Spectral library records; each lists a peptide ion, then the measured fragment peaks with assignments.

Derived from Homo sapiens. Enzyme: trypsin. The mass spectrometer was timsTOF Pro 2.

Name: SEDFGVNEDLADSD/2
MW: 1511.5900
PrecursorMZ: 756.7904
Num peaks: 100
235.102 81
265.117 72
273.135 84
304.158 87
332.103 93 b3+
359.125 93
419.185 125
429.191 97
432.238 83
433.172 72
465.220 178
472.196 77
477.247 209
479.171 82 b4+
504.221 91
508.204 107 a5+
516.779 110
518.185 98 b5-H2O+
520.222 164 y5+
536.199 332 b5+
543.242 247
548.251 104
585.304 74
589.265 165
592.263 106
599.241 148
602.318 109
609.211 115
613.244 162
617.251 399 b6-H2O+
635.265 471 b6+
649.311 185
654.311 101
658.260 545
664.807 138
668.329 107
685.816 124
689.395 285
691.364 180
714.318 172
716.367 142
725.325 126
734.358 330
745.306 267
749.301 147 b7+
764.303 130 y7+
788.458 552
794.379 75
798.202 77
802.340 133
826.351 74
828.356 122
829.295 73
831.328 76
846.387 101
861.331 135 b8-NH3+
875.482 133
878.340 709 b8+
900.419 83
920.485 205
922.465 136
943.443 90
961.428 153
974.464 103
977.410 85 y9+
979.370 106
991.503 118
993.391 131 b9+
1002.491 120
1016.423 130 y10-H2O+
1016.556 110
1038.470 93
1045.569 75
1050.516 131
1070.457 101
1106.456 105 b10+
1126.487 92
1144.410 174
1144.622 72
1148.555 167
1160.452 79 b11-NH3+
1163.486 75 y11-H2O+
1167.608 145
1199.532 397
1213.538 356
1215.535 82
1280.708 227
1292.521 235 b12+
1311.594 376
1329.602 522
1354.622 292
1357.598 431
1414.646 589
1470.731 466
1479.663 202
1511.726 999
1514.685 696
1756.917 86
1821.890 125
2049.735 170
Confidence: fairly high

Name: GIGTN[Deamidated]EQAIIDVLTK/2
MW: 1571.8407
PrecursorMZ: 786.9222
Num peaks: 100
210.132 118
242.154 59
329.180 104 b4+
403.157 72
442.198 95
460.309 130 y4+
512.282 121
513.191 69
519.266 75
542.279 97
545.213 139
554.823 78
555.264 93
557.251 105
575.342 197 y5+
577.285 77
590.815 99
600.290 100
601.801 79
602.237 74
609.988 66
623.350 103
635.820 71
640.845 107
642.368 159
660.372 107
666.264 83
673.867 155
688.424 526 y6+
692.355 153
697.330 238
699.362 112
701.352 128
716.359 175
729.784 116
731.408 123
754.336 210 b8-H2O+
760.407 108
765.926 120
767.397 95
769.418 175
772.341 112 b8+
801.506 393 y7+
817.413 114
825.359 82
828.399 94
832.525 70
850.936 68
859.458 136
869.437 75
872.530 361 y8+
882.491 381
885.429 111 b9+
885.509 169
889.970 71
904.967 78
914.485 63
930.005 61
931.528 92
932.126 70
942.494 94
956.556 73
969.516 86
971.506 150
973.571 67
1000.597 269 y9+
1006.579 99
1015.534 129
1024.608 69
1056.555 143
1080.500 81
1081.572 68
1098.557 181
1099.547 135
1113.532 90 b11+
1167.577 999
1169.586 78
1174.618 126
1185.567 501
1194.598 91 b12-H2O+
1211.599 62
1212.773 108
1242.632 217
1244.676 89 y11+
1273.685 89
1279.680 210
1342.739 100
1345.723 602 y12+
1347.724 74
1349.696 182
1402.759 839 y13+
1457.750 592
1479.736 432
1532.783 879
1534.829 85
1554.813 346
1572.843 858 p+
1645.851 243
1813.965 107
1845.975 314
Confidence: high